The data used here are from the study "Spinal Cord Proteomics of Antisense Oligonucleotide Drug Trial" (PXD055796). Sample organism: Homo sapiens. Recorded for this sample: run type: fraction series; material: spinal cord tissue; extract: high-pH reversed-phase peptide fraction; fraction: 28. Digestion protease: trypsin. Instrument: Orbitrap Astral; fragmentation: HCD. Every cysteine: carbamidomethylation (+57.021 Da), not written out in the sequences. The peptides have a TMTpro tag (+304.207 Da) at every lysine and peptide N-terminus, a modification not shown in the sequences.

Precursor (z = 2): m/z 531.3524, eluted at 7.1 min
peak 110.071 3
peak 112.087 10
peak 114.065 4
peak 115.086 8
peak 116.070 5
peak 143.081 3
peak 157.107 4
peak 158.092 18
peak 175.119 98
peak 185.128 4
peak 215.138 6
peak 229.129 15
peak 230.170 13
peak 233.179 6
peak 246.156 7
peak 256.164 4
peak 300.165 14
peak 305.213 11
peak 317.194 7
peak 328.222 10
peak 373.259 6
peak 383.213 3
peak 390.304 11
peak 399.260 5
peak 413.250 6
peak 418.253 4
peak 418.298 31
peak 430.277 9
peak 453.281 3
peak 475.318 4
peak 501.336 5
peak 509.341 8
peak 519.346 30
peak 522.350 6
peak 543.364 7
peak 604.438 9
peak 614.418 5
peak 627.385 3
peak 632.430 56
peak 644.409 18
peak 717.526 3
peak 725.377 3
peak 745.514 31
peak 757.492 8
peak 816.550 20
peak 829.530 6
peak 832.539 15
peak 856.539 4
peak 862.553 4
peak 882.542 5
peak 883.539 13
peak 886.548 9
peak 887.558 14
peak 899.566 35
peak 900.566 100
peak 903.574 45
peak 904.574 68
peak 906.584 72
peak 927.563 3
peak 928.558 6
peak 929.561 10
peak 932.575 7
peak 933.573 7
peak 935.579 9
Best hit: LTILAAR [firm, 99%]
Elemental formula: C42[13C]7H89N11[15N]2O12; Calculated mass: 1060.6929 Da; Precursor error: -2.5 ppm; Share of listed intensity explained: 48%; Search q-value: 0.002; Taxon: Homo sapiens
Identified fragments: 175.12: y1, 246.16: y2, 317.19: y3, 430.28: y4, 543.36: y5, 644.41: y6, 418.30: b1, 519.35: b2, 632.43: b3, 745.51: b4, 816.55: b5, 157.11: y1-H2O, 158.09: y1-NH3, 229.13: y2-NH3, 300.17: y3-NH3, 413.25: y4-NH3, 627.39: y6-NH3, 501.34: b2-H2O, 614.42: b3-H2O, 390.30: a1, 604.44: a3, 522.35: precursor-H2O(2+), 115.09: int(AA-CO), 143.08: int(AA), 185.13: int(LA), 215.14: int(TI), 256.16: int(LAA), 328.22: int(TIL), 399.26: int(TILA), 112.09: imm R-NH3, 305.21: cleaved tag